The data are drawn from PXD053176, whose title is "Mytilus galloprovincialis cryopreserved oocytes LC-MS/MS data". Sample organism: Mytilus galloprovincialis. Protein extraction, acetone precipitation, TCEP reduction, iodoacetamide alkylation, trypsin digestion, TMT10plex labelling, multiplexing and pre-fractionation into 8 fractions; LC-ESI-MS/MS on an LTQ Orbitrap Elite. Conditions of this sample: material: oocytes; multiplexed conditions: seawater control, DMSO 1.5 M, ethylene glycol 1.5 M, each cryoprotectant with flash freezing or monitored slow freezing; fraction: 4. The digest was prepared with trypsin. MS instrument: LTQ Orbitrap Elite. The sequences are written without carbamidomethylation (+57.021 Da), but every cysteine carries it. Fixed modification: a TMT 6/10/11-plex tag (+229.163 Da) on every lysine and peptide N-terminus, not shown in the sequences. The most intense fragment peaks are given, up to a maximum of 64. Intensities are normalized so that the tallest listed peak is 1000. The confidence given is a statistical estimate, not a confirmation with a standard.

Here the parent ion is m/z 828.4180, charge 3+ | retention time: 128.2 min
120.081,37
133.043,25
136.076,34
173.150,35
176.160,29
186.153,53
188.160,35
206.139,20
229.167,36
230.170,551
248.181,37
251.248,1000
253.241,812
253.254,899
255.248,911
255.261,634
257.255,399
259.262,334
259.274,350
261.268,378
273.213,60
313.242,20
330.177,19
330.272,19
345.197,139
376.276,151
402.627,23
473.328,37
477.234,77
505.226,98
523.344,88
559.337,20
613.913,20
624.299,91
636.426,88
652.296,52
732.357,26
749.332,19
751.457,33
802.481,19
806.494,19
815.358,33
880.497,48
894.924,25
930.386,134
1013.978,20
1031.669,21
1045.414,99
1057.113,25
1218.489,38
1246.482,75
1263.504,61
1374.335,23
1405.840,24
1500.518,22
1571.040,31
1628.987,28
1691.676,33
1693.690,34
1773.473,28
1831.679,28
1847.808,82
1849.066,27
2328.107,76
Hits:
1. DCFYDDSNKEDLFK 99%
Chemical formula: C102[13C]12H170N21[15N]3O35S | Calculated mass: 2482.2295 Da | Error: +1.1 ppm | Matched intensity: 23% | Organism: Mytilus galloprovincialis | Residues the ladder does not order: S7-N8
Matched peaks: [(230.170, "whole tag"), (376.276, "y1"), (345.197, "b1"), (930.386, "b5"), (1045.414, "b6"), (505.226, "b2"), (624.299, "a3"), (523.344, "y2"), (636.426, "y3"), (1847.808, "b11"), (477.234, "a2"), (1246.482, "b8"), (652.296, "b3"), (880.497, "y5"), (1218.489, "a8"), (120.081, "imm(F)"), (136.076, "imm(Y)"), (815.358, "b4"), (751.457, "y4"), (133.043, "imm(C(cam))")]